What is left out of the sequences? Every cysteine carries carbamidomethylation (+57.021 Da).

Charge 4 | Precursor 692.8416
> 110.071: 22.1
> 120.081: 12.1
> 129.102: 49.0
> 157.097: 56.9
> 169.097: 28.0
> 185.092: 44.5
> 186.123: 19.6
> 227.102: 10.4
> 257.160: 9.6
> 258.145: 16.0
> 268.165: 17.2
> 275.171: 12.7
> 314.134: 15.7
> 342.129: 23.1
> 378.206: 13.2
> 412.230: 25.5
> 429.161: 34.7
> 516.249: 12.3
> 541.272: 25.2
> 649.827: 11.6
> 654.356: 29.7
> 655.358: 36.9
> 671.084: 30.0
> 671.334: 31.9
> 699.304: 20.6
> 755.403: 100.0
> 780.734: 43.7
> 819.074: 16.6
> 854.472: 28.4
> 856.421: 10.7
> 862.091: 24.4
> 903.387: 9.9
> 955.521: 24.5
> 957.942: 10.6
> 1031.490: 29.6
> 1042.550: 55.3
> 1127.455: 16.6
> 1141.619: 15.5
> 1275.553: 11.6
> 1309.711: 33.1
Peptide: SPEDPSRNEDFGKPAVSTVTLEHQK, 99%
PTMs: none; Monoisotopic mass: 2767.3413 Da; Explained intensity: 92%; Bond coverage: 15 of 24; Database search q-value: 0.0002; Source protein: Supervillin (SVIL, O95425); Species: Homo sapiens; Precursor neutral mass: 2767.337 Da
Fragment ions:
m/z 110.071: immonium H
m/z 120.081: immonium F
m/z 129.102: y1-H2O+
m/z 157.097: a2+
m/z 169.097: internal-PA
m/z 185.092: b2+
m/z 186.123: internal-GK
m/z 227.102: internal-PE
m/z 257.160: y2-H2O+
m/z 258.145: y2-NH3+
m/z 268.165: internal-PAV
m/z 275.171: y2+
m/z 314.134: b3+
m/z 342.129: internal-PED
m/z 378.206: y6++
m/z 412.230: y3+
m/z 429.161: b4+
m/z 541.272: y4+
m/z 654.356: y5+
m/z 655.358: y12++
m/z 671.084: y24++++
m/z 671.334: y24++++ 13C
m/z 699.304: internal-PSRNED
m/z 755.403: y6+
m/z 780.734: y21+++
m/z 819.074: y22+++
m/z 854.472: y7+
m/z 862.091: y23+++
m/z 955.521: y8+
m/z 957.942: b18++
m/z 1042.550: y9+
m/z 1127.455: b10+
m/z 1141.619: y10+
m/z 1309.711: y12+

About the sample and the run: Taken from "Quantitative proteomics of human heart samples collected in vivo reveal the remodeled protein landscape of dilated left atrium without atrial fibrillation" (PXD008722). Species: Homo sapiens. Conditions of this sample: material: right atrium biopsy; clinical group: mitral valve regurgitation; fraction: 1. The enzyme used for digestion was trypsin. Spectra were recorded on Q Exactive using HCD fragmentation.